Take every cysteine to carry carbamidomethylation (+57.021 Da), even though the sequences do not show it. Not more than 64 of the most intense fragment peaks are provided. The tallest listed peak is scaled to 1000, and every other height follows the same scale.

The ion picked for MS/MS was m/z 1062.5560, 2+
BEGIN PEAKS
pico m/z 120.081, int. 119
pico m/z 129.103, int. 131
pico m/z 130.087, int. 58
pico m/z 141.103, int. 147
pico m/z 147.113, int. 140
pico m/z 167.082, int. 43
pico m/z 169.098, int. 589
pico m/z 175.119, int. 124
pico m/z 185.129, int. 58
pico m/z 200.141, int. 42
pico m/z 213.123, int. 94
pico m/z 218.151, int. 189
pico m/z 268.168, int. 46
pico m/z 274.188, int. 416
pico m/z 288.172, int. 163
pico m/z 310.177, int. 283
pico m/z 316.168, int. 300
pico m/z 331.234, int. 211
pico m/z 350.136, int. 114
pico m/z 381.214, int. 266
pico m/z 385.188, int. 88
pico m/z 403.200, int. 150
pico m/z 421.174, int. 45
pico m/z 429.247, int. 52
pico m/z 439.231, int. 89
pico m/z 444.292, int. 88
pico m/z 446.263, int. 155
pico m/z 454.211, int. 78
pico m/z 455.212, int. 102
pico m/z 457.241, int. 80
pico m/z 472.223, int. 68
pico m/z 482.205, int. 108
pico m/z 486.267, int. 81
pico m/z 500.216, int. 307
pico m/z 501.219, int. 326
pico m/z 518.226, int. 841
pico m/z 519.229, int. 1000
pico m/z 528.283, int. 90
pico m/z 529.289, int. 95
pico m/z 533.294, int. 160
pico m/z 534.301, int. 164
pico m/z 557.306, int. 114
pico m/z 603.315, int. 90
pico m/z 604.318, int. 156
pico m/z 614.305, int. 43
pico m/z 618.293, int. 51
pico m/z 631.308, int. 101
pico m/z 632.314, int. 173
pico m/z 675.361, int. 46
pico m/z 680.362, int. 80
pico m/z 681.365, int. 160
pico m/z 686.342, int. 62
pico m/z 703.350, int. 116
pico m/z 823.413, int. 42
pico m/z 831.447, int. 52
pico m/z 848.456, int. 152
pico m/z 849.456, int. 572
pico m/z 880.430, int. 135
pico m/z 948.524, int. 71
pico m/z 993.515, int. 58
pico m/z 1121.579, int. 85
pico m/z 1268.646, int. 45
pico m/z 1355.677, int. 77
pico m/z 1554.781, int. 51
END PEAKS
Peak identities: 274.188 y2 | 880.430 y8 | 175.119 y1 | 120.081 imm(F) | 557.306 y5 | 439.231 b6-H2O | 1121.579 y11 | 486.267 y4 | 457.241 b6 | 1355.677 y13 | 686.342 y6 | 185.129 b2 | 993.515 y9 | 429.247 a6 | 1554.781 y15 | 1268.646 y12 | 823.413 y7
Peptide: ALGGSALAQSFGAIGHEAPDVR
Confidence: 0.90
Other possibilities: none in contention
Modified residues: none
Molecular formula: C92H146N28O30
Monoisotopic mass: 2123.0760 Da
Precursor error: +10.1 ppm
Bonds covered: 14 of 21
Source protein: Phosphoribosylformylglycinamidine synthase (NCU08685, Q7S8V0)
Location: 879-900
Organism: Neurospora crassa
Stretches of unproven order: A1-L2, G3-A6, A8-Q9, G12-A13, P19-D20

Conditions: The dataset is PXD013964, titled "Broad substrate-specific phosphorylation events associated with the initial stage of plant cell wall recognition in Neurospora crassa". This one is from Neurospora crassa. Conditions of this sample: strain: FGSC 2489; genotype: wild type; medium: Vogel's salts, pre-grown on 2% sucrose; treatment: cellobiose; dose: 0.5%; time: 2 minute. Proteolysis: trypsin. The mass spectrometer used for acquisition was Q Exactive.